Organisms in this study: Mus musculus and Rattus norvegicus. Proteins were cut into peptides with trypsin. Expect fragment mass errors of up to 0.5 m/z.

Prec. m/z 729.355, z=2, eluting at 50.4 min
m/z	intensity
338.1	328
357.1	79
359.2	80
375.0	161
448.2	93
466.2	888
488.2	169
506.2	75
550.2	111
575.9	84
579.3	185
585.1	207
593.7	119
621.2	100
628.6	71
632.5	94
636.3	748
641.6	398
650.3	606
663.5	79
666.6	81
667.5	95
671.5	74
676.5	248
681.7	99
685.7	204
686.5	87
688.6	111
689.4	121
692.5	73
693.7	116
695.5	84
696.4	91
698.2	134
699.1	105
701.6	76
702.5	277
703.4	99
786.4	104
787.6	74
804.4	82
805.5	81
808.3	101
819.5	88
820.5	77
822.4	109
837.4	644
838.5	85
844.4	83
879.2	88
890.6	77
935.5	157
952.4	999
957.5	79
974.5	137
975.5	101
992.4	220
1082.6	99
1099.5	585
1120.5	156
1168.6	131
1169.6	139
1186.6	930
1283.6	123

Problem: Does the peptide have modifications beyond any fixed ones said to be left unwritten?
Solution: No, none.

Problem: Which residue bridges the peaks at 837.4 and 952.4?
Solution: Delta = 115.0; match: aspartate (D) (residue mass 115.0).

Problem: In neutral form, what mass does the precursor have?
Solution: Mass (neutral) 1456.695 Da, computed as (m/z − 1.00728) × 2.

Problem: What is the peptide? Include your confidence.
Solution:
- SAISFDNSGIQYR (0.99)

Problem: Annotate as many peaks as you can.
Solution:
y8: 952.4
y10: 1186.6
y3: 466.2
y5: 636.3
y7: 837.4
y11++: 650.3
y9: 1099.5
y2: 338.1
b10: 992.4
y4: 579.3
b5-H2O: 488.2
b11: 1120.5
b12: 1283.6
y9++: 550.2
b8: 822.4
b6: 621.2
y3-H2O: 448.2
b9: 879.2
y7 M+1: 838.5
b8-H2O: 804.4
b4: 359.2
b5: 506.2